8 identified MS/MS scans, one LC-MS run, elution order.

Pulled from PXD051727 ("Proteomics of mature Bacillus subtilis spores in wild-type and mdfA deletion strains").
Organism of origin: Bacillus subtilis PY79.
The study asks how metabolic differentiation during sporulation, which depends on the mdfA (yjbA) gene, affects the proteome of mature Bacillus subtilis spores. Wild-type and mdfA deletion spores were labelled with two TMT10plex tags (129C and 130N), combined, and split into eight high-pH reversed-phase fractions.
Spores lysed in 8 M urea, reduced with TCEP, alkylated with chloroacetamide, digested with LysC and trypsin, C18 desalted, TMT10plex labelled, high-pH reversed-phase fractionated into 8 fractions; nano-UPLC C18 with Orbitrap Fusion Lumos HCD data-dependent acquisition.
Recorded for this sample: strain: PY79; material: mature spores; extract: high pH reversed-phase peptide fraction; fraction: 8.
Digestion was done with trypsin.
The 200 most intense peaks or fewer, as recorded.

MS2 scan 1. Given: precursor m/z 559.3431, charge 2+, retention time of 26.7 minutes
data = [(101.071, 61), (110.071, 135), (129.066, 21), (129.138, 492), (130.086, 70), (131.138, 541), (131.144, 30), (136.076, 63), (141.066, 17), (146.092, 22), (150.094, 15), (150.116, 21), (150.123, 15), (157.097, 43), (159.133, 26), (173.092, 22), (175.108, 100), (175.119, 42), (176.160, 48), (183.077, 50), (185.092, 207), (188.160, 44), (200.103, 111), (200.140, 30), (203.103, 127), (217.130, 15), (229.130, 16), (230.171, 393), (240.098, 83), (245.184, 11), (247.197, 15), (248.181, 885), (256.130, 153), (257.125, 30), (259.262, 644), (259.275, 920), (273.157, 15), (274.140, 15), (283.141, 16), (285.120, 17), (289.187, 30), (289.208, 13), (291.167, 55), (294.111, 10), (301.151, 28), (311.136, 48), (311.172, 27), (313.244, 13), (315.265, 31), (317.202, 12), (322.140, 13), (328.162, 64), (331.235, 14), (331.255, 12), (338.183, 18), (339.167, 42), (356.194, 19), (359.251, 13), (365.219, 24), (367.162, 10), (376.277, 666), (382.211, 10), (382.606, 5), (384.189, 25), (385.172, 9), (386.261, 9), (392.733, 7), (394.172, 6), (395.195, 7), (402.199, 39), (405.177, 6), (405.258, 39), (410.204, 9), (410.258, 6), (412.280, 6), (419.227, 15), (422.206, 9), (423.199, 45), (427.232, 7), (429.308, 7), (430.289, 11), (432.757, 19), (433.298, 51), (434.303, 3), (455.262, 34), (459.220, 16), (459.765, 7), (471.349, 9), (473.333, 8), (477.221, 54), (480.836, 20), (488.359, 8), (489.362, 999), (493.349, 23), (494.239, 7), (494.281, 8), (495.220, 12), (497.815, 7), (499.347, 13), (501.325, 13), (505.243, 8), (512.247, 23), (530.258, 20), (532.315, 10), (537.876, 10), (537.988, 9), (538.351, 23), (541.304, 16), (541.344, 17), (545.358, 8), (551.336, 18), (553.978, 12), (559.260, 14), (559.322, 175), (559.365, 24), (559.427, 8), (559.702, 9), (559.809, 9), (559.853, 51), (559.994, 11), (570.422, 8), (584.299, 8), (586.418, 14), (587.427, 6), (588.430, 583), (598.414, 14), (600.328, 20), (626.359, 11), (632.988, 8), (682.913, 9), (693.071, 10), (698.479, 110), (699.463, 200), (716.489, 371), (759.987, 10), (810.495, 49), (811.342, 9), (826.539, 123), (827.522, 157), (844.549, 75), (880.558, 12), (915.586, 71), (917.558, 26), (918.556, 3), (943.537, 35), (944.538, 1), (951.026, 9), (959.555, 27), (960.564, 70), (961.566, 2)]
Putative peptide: TTAQQVLK(tmt)
How sure: confident
Alternatives: none found
Formula: C46[13C]4H89N12[15N]O15
From protein: Small ribosomal subunit protein uS13 (rpsM, P20282)
Neutral mass: 1116.672 Da
Residues whose order the peaks leave open: none
Annotated peaks:
489.362,y2
376.277,y1
588.430,y3
131.138,reporter
129.138,reporter
230.171,cleaved tag
716.489,y4
185.092,b2-H2O
699.463,y4-NH3
827.522,y5-NH3
256.130,b3-H2O
203.103,b2
200.103,internal-AQ
698.479,y4-H2O
175.108,a2
844.549,y5
915.586,y6
328.162,internal-AQQ
101.071,immonium Q
402.199,b4
131.144,reporter
257.125,internal-QQ
301.151,internal-TAQ
384.189,b4-H2O
512.247,b5-H2O
173.092,internal-TA
530.258,b5
356.194,internal-QQV
283.141,internal-TAQ-H2O
229.130,internal-QQ-CO
274.140,b3
359.251,y1-NH3
471.349,y2-H2O
385.172,b4-NH3
570.422,y3-H2O
427.232,internal-AQQV

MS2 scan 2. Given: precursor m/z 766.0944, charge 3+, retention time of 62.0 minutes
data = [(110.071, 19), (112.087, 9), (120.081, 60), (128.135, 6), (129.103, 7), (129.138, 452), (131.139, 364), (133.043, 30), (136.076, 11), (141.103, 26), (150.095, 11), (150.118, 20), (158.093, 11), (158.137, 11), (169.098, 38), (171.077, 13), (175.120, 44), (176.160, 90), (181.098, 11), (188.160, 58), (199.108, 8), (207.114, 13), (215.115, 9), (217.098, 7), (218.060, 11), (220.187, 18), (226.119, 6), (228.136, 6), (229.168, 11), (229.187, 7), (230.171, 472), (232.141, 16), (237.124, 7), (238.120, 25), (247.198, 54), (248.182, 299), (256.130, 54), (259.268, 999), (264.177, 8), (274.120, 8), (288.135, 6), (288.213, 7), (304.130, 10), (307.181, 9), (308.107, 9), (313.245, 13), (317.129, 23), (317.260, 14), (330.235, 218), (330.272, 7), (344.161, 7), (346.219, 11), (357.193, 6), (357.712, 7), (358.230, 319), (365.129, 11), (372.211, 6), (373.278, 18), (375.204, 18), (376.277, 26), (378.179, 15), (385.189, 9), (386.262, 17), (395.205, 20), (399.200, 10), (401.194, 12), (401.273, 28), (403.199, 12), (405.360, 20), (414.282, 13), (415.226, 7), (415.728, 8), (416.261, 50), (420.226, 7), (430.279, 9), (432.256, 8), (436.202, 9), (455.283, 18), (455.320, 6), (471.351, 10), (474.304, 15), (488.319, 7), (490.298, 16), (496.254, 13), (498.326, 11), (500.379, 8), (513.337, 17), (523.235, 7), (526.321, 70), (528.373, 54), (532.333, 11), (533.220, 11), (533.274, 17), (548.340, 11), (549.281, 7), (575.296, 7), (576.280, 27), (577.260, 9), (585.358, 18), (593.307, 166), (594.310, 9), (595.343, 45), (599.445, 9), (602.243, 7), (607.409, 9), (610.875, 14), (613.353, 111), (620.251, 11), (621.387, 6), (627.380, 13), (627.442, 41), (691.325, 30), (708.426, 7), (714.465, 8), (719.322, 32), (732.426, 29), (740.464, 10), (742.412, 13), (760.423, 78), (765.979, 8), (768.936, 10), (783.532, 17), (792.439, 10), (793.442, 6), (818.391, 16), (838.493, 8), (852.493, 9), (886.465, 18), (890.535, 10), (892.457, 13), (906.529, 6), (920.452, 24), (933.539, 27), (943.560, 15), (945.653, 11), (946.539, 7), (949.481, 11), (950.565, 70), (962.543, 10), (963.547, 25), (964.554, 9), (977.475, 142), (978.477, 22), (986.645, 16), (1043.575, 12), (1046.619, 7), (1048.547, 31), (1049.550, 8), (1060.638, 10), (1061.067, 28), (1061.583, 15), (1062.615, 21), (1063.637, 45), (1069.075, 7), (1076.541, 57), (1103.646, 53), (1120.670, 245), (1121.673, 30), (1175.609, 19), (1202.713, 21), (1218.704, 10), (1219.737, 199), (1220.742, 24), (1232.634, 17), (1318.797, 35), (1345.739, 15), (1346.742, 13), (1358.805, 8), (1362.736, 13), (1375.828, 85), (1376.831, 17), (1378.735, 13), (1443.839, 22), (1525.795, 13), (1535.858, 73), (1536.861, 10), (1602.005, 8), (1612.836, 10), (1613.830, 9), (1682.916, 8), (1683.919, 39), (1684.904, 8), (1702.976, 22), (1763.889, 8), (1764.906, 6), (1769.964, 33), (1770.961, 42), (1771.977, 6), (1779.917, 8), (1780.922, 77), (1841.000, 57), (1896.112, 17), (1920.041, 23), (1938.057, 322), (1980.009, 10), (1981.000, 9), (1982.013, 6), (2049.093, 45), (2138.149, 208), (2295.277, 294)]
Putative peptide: (tmt)-QPASFC(cam)GVVGLK(tmt)PTYGR with an M+1 precursor
How sure: confident
Alternatives: none found
Formula: C98[13C]8H169N25[15N]2O27S
From protein: Glutamyl-tRNA(Gln) amidotransferase subunit A (gatA, O06491)
Neutral mass: 2295.261 Da (M+1 peak)
Residues whose order the peaks leave open: none
Annotated peaks:
230.171,cleaved tag
129.138,reporter
131.139,reporter
1938.057,y16
358.230,b1
2295.277,p
1120.670,y8
330.235,a1
1219.737,y9
593.307,y5
977.475,b7
613.353,b4
1375.828,y11
760.423,b5
1535.858,y12
950.565,y6
526.321,b3
120.081,immonium F
1841.000,y15
1076.541,b8
528.373,internal-GLK(tmt)
256.130,internal-PAS
1103.646,y8-NH3
595.343,b4-H2O
175.120,y1
1770.961,y14 iso1
627.442,internal-VGLK(tmt)
1683.919,y13 iso1
169.098,internal-PA
1318.797,y10
1769.964,y14
1048.547,a8
1121.673,y8 iso1
133.043,immonium C(cam)
732.426,a5
576.280,y5-NH3
933.539,y6-NH3
141.103,internal-PA-CO
238.120,internal-PAS-H2O
1220.742,y9 iso1
920.452,b6
317.129,internal-C(cam)GV
1920.041,y16-H2O
1702.976,b12
978.477,b7 iso1
1202.713,y9-NH3
395.205,y3
1175.609,b9
455.283,b2
585.358,a4
1376.831,y11 iso1
1232.634,b10
232.141,y2
378.179,y3-NH3
742.412,b5-H2O
496.254,y4
892.457,a6
403.199,internal-PASF
620.251,internal-PASFC(cam)G
181.098,internal-PT-H2O
136.076,immonium Y
218.060,internal-C(cam)G
498.326,a3
158.093,y1-NH3
365.129,internal-FC(cam)G
949.481,a7
532.333,y7++
471.351,internal-LK(tmt)
1536.861,y12 iso1
594.310,y5 iso1
215.115,y2-NH3
308.107,internal-FC(cam)
112.087,immonium R-NH3
1682.916,y13
1358.805,y11-NH3
1049.550,a8 iso1
199.108,internal-PT
575.296,y5-H2O
1046.619,y7-NH3
128.135,reporter
1771.977,y14 iso2
455.320,internal-K(tmt)P

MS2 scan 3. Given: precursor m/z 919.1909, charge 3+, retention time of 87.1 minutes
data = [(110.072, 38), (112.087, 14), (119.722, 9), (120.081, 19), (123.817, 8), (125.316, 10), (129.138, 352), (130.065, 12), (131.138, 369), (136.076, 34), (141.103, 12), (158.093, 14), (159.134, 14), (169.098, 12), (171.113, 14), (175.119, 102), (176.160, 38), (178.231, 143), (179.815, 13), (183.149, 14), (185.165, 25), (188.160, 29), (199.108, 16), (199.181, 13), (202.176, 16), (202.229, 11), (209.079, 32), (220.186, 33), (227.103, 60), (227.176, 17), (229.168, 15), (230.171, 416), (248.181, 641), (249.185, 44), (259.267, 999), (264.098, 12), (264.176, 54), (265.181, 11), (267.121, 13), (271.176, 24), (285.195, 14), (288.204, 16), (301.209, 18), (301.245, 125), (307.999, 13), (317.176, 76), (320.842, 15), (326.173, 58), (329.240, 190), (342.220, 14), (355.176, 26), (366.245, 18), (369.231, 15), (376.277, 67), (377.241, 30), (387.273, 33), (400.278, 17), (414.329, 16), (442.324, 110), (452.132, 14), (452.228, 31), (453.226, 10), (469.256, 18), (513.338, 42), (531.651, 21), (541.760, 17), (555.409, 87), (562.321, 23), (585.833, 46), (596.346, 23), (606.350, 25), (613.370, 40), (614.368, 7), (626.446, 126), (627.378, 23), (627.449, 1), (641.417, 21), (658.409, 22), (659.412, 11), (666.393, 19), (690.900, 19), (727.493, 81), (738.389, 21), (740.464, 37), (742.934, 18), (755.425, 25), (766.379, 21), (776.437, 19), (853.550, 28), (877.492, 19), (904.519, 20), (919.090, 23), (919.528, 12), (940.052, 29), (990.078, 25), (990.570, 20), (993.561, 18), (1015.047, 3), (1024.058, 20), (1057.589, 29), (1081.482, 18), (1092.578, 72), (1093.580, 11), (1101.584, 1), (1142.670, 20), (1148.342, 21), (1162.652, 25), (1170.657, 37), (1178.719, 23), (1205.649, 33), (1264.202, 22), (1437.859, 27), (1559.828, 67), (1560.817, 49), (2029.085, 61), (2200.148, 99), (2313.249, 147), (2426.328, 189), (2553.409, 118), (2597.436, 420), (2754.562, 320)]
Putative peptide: (tmt)-VILATPSGARPAWLSQTYPEVLR with an M+1 precursor
How sure: confident
Alternatives: none found
Formula: C124[13C]4H205N32[15N]O34
From protein: Beta-galactosidase GanA (ganA, O07012)
Neutral mass: 2754.551 Da (M+1 peak)
Residues whose order the peaks leave open: P6-R10, P11-W13, S15-T17, P19-E20
Annotated peaks:
230.171,cleaved tag
131.138,reporter
129.138,reporter
2754.562,p
329.240,b1
2426.328,y22
2313.249,y21
626.446,b4
301.245,a1
442.324,b2
175.119,y1
2200.148,y20
555.409,b3
727.493,b5
1092.578,y9
1559.828,y13
326.173,internal-PEV
613.370,y5
136.076,immonium Y
1205.649,y10
387.273,y3
355.176,internal-PAW
990.078,b17++
271.176,y2-NH3
596.346,y5-NH3
1178.719,b10-NH3
776.437,y6
469.256,internal-PSGAR
414.329,a2
288.204,y2
158.093,y1-NH3
112.087,immonium R-NH3
1093.580,y9 iso1
614.368,y5 iso1
627.449,b4 iso1

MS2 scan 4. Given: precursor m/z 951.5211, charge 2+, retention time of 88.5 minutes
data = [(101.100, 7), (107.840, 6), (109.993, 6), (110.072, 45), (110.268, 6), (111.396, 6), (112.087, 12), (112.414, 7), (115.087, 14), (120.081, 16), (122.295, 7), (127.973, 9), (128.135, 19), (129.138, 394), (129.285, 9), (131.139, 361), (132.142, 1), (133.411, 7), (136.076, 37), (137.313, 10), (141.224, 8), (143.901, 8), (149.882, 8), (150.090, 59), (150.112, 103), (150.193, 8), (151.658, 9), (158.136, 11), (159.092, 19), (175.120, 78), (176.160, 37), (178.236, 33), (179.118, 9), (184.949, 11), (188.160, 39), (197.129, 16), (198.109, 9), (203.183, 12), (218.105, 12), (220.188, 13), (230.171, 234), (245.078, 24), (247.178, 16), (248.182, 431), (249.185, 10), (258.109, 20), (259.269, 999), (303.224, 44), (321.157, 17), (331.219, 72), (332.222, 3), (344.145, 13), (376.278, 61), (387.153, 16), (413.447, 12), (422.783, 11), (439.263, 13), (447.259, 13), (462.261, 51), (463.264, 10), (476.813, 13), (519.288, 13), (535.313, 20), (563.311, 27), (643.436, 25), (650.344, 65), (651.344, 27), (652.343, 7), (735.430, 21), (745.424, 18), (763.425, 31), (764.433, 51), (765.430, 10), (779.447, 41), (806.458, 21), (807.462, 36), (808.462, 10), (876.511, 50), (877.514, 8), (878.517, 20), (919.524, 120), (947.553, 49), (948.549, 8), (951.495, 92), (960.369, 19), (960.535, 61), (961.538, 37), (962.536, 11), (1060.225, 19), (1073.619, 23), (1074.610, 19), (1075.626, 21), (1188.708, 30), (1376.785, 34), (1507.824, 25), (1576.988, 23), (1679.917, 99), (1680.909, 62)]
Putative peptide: (tmt)-TMTSLLAM(ox)GAGALVYR with an M+2 precursor
How sure: confident
Alternatives: none found
Formula: C80[13C]4H143N20[15N]O24S2
From protein: Uncharacterized protein YrzQ (yrzQ, C0H461)
Neutral mass: 1901.028 Da (M+2 peak)
Residues whose order the peaks leave open: G9-Y15
Annotated peaks:
129.138,reporter
131.139,reporter
230.171,cleaved tag
175.120,y1
331.219,b1
650.344,b4
960.535,y10-CH4SO
764.433,b5 iso1
462.261,b2
876.511,b6
947.553,b7
303.224,a1
136.076,immonium Y
961.538,y10-CH4SO iso1
807.462,y8 iso1
763.425,b5
651.344,b4 iso1
563.311,b3
1073.619,y11-CH4SO
735.430,a5
806.458,y8
878.517,b6 iso2
535.313,a3
128.135,reporter
745.424,b5-H2O
321.157,y2-NH3
112.087,immonium R-NH3
962.536,y10-CH4SO iso2
808.462,y8 iso2
463.264,b2 iso1
765.430,b5 iso2
877.514,b6 iso1
948.549,b7 iso1
652.343,b4 iso2
332.222,b1 iso1
132.142,reporter iso1

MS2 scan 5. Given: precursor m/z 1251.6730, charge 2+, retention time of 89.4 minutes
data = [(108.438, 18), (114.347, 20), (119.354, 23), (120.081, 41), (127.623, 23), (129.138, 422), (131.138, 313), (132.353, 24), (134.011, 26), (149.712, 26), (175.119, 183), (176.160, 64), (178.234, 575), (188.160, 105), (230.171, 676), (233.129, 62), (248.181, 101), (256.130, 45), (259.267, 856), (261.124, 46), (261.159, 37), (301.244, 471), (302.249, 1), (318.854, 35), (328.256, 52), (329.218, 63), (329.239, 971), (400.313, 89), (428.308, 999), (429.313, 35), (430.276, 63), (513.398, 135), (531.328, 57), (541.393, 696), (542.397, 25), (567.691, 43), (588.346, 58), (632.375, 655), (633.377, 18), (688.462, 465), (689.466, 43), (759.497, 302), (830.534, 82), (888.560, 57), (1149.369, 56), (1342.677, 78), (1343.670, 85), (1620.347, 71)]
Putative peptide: (tmt)-VVIFAAGTGNPYFSTDTTAALR with an M+1 precursor
How sure: confident
Alternatives: none found
Formula: C111[13C]4H178N27[15N]O34
From protein: Uridylate kinase (pyrH, O31749)
Neutral mass: 2501.331 Da (M+1 peak)
Residues whose order the peaks leave open: G7-N10, P11-D16, A19-L21
Annotated peaks:
428.308,b2
329.239,b1
541.393,b3
230.171,cleaved tag
632.375,y6
301.244,a1
688.462,b4
129.138,reporter
131.138,reporter
759.497,b5
175.119,y1
513.398,a3
400.313,a2
1343.670,y12 iso1
830.534,b6
1342.677,y12
430.276,y4
233.129,internal-PY-CO
531.328,y5
261.124,internal-PY
689.466,b4 iso1
120.081,immonium F
261.159,internal-IF
429.313,b2 iso1
542.397,b3 iso1
633.377,y6 iso1
302.249,a1 iso1

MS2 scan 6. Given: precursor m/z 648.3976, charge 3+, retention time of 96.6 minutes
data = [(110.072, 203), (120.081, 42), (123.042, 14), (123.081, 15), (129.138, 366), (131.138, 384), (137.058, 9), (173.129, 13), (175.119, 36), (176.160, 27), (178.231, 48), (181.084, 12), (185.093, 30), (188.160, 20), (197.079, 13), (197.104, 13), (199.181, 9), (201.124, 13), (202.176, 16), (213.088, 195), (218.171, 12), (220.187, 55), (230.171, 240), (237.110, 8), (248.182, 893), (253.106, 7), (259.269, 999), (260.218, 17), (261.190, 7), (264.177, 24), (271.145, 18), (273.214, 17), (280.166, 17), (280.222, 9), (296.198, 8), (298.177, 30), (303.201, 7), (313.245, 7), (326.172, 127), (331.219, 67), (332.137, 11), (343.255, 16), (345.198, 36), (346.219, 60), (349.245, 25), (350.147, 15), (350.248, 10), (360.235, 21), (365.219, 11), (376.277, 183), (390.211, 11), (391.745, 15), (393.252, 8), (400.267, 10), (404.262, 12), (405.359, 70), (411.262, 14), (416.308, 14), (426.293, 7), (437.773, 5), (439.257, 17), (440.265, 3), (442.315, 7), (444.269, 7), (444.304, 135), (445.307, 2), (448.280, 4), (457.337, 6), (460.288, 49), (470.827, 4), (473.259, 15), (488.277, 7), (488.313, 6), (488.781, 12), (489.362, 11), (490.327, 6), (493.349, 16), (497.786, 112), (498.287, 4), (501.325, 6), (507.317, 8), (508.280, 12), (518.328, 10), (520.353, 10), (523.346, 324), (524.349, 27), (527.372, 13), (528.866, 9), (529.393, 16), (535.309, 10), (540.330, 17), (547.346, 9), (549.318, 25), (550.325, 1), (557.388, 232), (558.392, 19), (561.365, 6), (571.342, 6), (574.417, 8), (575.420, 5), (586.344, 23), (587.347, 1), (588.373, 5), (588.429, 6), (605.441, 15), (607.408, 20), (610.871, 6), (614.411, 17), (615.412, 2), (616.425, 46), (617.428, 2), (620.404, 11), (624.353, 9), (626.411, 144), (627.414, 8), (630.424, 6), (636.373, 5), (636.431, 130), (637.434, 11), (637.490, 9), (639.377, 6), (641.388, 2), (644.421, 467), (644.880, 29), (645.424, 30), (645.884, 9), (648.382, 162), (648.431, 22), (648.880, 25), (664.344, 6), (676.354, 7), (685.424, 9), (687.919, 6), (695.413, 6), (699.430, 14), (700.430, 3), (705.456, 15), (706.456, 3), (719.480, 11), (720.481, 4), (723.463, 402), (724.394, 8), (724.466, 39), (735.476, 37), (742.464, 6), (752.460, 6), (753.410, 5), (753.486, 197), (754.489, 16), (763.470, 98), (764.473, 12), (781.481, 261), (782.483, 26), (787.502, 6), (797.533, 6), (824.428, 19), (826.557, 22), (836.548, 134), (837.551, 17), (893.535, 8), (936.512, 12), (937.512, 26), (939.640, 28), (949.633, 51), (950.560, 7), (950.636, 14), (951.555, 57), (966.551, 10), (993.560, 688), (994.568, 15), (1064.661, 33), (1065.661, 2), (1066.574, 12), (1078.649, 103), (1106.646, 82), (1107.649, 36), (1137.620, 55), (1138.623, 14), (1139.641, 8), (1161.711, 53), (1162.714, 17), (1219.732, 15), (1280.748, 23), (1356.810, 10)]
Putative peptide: (tmt)-TLLSHPDLLSIFK(tmt) with an M+1 precursor
How sure: confident
Alternatives: none found
Formula: C86[13C]8H154N18[15N]2O23
From protein: Uncharacterized protein YtbQ (ytbQ, P53560)
Neutral mass: 1942.171 Da (M+1 peak)
Residues whose order the peaks leave open: none
Annotated peaks:
993.560,b7
644.421,b4
723.463,y4
131.138,reporter
129.138,reporter
523.346,y2
781.481,b5
230.171,cleaved tag
557.388,b3
110.072,immonium H
753.486,a5
213.088,internal-PD
376.277,y1
626.411,b4-H2O
444.304,b2
836.548,y5
636.431,y3
326.172,internal-PDL
1078.649,a8
763.470,b5-H2O
1106.646,b8
331.219,b1
1161.711,y8
949.633,y6
616.425,a4
120.081,immonium F
724.466,y4 iso1
1107.649,b8 iso1
1064.661,y7
645.424,b4 iso1
185.093,internal-PD-CO
644.880,b10-H2O++
524.349,y2 iso1
782.483,b5 iso1
558.392,b3 iso1
1162.714,y8 iso1
439.257,internal-PDLL
837.551,y5 iso1
754.489,a5 iso1
529.393,a3
1219.732,b9
994.568,b7 iso1
705.456,y4-H2O
350.147,internal-HPD
950.636,y6 iso1
416.308,a2
201.124,internal-LS
173.129,internal-LS-CO
488.781,b7-H2O++ iso1
764.473,b5-H2O iso1
637.434,y3 iso1
627.414,b4-H2O iso1
426.293,b2-H2O
488.277,b7-H2O++
639.377,internal-PDLLSI
440.265,internal-PDLL iso1
706.456,y4-H2O iso1
617.428,a4 iso1
1065.661,y7 iso1
445.307,b2 iso1

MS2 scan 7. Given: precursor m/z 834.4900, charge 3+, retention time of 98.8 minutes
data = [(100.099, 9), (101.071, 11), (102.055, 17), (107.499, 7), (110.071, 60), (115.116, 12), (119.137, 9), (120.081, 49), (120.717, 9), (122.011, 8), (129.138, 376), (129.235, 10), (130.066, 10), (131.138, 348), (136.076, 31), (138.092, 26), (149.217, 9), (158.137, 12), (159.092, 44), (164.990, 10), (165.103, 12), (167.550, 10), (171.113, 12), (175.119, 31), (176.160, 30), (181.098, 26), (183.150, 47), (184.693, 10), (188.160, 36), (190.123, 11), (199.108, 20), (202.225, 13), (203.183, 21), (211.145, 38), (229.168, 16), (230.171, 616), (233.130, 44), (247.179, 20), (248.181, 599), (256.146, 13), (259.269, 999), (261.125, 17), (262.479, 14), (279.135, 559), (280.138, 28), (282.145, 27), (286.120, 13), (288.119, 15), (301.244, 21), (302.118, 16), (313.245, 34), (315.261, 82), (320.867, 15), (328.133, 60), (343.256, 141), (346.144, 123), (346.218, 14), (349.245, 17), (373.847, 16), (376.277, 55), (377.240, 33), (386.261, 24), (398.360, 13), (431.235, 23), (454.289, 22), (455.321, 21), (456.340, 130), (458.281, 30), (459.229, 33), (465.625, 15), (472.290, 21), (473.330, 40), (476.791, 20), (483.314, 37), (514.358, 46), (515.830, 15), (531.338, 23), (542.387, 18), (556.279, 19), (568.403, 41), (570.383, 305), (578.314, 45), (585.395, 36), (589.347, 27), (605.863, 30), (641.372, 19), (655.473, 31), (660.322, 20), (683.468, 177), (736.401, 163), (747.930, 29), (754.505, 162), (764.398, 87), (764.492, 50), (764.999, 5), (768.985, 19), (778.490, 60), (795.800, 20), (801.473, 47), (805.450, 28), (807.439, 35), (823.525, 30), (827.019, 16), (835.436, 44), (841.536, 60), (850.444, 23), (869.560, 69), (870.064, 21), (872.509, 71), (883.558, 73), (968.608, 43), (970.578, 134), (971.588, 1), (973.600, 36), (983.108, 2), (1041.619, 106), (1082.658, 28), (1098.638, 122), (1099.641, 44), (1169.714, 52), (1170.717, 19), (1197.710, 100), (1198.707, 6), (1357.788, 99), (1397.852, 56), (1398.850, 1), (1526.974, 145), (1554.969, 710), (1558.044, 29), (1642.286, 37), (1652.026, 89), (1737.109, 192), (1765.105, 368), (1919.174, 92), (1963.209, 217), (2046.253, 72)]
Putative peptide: (tmt)-ILNIASEAGVK(tmt)PLPTM(ox)IPY
How sure: confident
Alternatives: none found
Formula: C110[13C]8H195N23[15N]2O31S
From protein: Uncharacterized oxidoreductase YvrD (yvrD, O34782)
Neutral mass: 2500.448 Da
Residues whose order the peaks leave open: P14-T15, M16-I17, P18-Y19
Annotated peaks:
1554.969,b11
230.171,cleaved tag
279.135,y2
129.138,reporter
1765.105,b13
131.138,reporter
570.383,b3
1963.209,b15
1737.109,a13
683.468,b4
754.505,b5
1526.974,a11
343.256,b1
970.578,b7
456.340,b2
346.144,internal-PTM(ox)
1098.638,b9
1041.619,b8
1197.710,b10
1652.026,b12
315.261,a1
2046.253,b16-CH4SO
841.536,b6
328.133,internal-PTM(ox)-H2O
1169.714,a10
183.150,internal-PL-CO
514.358,internal-GVK(tmt)
1099.641,b9 iso1
568.403,internal-K(tmt)PL
211.145,internal-PL
585.395,internal-AGVK(tmt)
973.600,b15-NH3++
459.229,internal-LPTM(ox)
655.473,a4
136.076,immonium Y
823.525,b6-H2O
280.138,y2 iso1
181.098,internal-PT-H2O
850.444,y7
455.321,internal-K(tmt)P
199.108,internal-PT
556.279,internal-PLPTM(ox)
1170.717,a10 iso1
768.985,b11-H2O++
542.387,a3
102.055,immonium E
261.125,y2-H2O
288.119,internal-ASE
171.113,internal-PT-CO
1198.707,b10 iso1
971.588,b7 iso1

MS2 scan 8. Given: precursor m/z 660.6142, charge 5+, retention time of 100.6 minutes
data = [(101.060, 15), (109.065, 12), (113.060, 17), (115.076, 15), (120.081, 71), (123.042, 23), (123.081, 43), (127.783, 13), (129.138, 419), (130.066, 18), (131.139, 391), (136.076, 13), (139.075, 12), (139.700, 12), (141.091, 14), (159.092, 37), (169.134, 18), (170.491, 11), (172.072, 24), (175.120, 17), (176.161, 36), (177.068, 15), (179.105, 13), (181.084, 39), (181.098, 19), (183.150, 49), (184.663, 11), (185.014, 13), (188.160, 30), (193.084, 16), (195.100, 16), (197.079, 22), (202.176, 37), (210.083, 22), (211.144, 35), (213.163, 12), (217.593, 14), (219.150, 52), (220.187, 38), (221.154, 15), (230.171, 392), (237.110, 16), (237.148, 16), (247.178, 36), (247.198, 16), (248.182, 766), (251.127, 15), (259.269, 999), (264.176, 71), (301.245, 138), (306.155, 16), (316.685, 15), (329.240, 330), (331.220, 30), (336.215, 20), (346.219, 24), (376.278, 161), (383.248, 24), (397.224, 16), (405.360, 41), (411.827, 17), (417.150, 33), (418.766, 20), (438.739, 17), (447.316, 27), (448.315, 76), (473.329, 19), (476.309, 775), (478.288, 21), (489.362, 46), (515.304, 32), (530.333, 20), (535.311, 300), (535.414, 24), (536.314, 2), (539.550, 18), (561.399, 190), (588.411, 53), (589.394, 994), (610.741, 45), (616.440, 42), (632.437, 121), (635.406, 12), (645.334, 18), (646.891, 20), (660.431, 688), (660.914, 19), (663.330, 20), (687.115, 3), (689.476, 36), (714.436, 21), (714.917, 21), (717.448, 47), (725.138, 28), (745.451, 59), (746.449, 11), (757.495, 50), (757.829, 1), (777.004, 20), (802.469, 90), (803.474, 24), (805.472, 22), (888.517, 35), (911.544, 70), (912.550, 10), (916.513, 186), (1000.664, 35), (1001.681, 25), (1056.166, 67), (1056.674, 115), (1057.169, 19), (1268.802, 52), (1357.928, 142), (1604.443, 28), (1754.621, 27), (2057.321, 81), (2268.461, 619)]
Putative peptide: (tmt)-TFGPLGNLPLIDK(tmt)DK(tmt)PTLSLIK(tmt) with an M+2 precursor
How sure: confident
Alternatives: none found
Formula: C143[13C]16H266N30[15N]4O39
From protein: Bifunctional cytochrome P450/NADPH--P450 reductase 1 (cypD, O08394)
Neutral mass: 3298.035 Da (M+2 peak)
Residues whose order the peaks leave open: P4-L5, P9-D12, K13-D14, P16-L18, S19-L20
Annotated peaks:
2268.461,y14
129.138,reporter
230.171,cleaved tag
131.139,reporter
535.311,b3
916.513,b7
376.278,y1
1357.928,y8
802.469,b6
120.081,immonium F
911.544,internal-PLIDK(tmt)D
745.451,b5
717.448,a5
489.362,y2
610.741,y10+++
689.476,y4
1000.664,y7
888.517,a7
331.220,b1
803.474,b6 iso1
478.288,b2
746.449,b5 iso1
912.550,internal-PLIDK(tmt)D iso1
536.314,b3 iso1